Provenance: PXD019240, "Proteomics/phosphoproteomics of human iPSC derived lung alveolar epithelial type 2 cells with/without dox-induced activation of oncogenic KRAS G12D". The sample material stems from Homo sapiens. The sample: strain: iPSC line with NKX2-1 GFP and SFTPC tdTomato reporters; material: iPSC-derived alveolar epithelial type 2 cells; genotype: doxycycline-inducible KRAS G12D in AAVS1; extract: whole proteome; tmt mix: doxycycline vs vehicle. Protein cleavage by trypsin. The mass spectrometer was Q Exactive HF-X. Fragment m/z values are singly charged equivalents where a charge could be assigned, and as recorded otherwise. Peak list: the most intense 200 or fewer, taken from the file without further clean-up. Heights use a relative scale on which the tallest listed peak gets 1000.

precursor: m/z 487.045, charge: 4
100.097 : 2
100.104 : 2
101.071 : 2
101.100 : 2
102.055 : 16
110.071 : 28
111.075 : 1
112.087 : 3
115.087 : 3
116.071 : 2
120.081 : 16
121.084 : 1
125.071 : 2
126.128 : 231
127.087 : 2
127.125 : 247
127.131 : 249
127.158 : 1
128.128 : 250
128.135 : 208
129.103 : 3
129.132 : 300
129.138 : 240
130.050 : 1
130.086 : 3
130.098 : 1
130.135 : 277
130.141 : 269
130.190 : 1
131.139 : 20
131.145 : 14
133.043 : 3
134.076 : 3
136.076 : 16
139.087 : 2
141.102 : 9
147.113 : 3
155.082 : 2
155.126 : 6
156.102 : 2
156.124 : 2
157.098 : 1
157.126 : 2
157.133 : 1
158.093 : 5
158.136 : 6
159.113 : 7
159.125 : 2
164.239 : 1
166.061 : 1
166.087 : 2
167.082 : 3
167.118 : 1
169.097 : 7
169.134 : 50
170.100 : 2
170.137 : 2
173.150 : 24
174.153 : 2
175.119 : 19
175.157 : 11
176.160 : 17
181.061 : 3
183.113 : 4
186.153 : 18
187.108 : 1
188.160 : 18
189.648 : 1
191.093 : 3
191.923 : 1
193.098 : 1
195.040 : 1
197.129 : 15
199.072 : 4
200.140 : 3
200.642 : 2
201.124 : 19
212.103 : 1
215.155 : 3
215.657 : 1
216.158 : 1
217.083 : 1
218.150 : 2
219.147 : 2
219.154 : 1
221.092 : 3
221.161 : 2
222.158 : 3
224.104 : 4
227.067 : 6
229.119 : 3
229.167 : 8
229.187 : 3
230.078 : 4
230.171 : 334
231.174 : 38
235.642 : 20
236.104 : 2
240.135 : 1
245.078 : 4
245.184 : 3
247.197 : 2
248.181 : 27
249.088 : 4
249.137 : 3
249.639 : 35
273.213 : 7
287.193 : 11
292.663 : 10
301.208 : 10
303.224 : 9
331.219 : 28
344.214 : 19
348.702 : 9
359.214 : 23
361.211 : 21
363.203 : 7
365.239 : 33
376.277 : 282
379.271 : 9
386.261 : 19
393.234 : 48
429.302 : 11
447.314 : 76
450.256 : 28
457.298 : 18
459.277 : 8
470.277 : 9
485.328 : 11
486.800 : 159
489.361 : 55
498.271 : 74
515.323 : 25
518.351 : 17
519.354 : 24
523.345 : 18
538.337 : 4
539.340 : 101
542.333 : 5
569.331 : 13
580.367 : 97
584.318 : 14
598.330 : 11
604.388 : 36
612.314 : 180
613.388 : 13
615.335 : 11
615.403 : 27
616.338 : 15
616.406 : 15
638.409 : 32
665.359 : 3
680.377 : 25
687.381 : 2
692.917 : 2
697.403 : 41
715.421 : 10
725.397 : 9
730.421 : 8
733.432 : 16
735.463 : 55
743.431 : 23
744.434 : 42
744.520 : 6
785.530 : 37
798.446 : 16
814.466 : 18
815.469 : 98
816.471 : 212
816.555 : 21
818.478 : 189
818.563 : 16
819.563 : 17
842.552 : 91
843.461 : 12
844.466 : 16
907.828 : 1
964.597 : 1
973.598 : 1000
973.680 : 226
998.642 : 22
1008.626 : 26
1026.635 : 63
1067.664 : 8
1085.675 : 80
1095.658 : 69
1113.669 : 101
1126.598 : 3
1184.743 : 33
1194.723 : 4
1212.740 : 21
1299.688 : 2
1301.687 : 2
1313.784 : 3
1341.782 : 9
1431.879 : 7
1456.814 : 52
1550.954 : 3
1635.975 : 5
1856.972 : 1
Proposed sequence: [+229.1629]-TPK[+229.1629]GPSSVEDIK[+229.1629]
Chance of being right: 99%
Alternatives: nothing close
Mods: a TMT 6/10/11-plex tag on the N-terminus, a TMT 6/10/11-plex tag on K3 and a TMT 6/10/11-plex tag on K12
Molecular formula: C78[13C]12H152N17[15N]3O26
Calculated monoisotopic mass: 1944.1500 Da
Share of listed intensity explained: 51%
Bond coverage: 9 of 11
From protein: Nucleophosmin (NPM1, P06748)
Measured neutral mass: 1944.151 Da
Order not shown by the fragments: P2-K3, P5-S6
Peak assignments: 376.28 is y1 | 489.36 is y2 | 245.18 is y2++ | 604.39 is y3 | 733.43 is y4 | 331.22 is b1 | 785.53 is b3 | 842.55 is b4 | 1026.64 is b6 | 1113.67 is b7 | 1212.74 is b8 | 1341.78 is b9 | 1456.81 is b10 | 715.42 is y4-H2O | 815.47 is y5-NH3 | 1008.63 is b6-H2O | 1095.66 is b7-H2O | 1194.72 is b8-H2O | 303.22 is a1 | 998.64 is a6 | 1085.68 is a7 | 1184.74 is a8 | 1313.78 is a9 | 102.06 is imm(E) | 230.17 is tag ion | 126.13 is tag reporter | 127.13 is tag reporter | 127.13 is tag reporter | 128.13 is tag reporter | 128.14 is tag reporter | 129.13 is tag reporter | 129.14 is tag reporter | 130.14 is tag reporter | 130.14 is tag reporter | 131.14 is tag reporter | 131.15 is tag reporter | 231.17 is tag ion isotope